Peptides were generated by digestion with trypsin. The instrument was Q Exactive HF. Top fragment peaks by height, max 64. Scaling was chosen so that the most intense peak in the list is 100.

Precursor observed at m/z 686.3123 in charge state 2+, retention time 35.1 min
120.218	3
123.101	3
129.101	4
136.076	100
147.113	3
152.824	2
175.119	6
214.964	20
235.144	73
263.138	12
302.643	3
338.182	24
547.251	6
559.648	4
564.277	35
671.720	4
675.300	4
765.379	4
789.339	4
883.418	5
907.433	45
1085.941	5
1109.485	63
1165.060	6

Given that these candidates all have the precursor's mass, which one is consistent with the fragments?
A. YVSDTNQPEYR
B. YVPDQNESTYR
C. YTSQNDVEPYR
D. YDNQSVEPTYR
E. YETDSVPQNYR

Result: A, YVSDTNQPEYR. Matched b and y ion counts: 6 for A, 4 for B, 3 for C, 2 for D and 2 for E.

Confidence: almost certain, 99%
Explained peaks: 175.119 = y1 +R; 338.182 = y2 +Y; 564.277 = y4 +PE; 907.433 = y7 +TNQ; 1109.485 = y9 +SD; 263.138 = b2 +YV; 547.251 = y4-NH3; 235.144 = a2; 136.076 = imm. Y